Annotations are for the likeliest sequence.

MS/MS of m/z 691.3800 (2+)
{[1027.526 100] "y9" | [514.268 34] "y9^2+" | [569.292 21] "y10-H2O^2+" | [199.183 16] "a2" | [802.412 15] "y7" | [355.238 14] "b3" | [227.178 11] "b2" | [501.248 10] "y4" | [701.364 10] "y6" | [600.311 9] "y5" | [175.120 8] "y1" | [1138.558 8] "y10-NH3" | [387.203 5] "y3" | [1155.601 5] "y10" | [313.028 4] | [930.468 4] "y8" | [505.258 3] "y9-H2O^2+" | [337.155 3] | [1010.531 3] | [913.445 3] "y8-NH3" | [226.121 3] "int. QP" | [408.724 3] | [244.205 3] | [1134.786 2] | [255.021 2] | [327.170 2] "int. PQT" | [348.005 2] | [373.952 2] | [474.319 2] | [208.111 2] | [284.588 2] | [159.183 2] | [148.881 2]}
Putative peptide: ILQPQTTVNPDR
Assignment confidence: 0.99
PTMs: none | Elemental formula: C59H100N18O20 | Explained intensity: 89% | Taxon: Homo sapiens | Neutral mass: 1380.745 Da

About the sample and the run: Organism(s): Homo sapiens. Fragment ions were generated by HCD.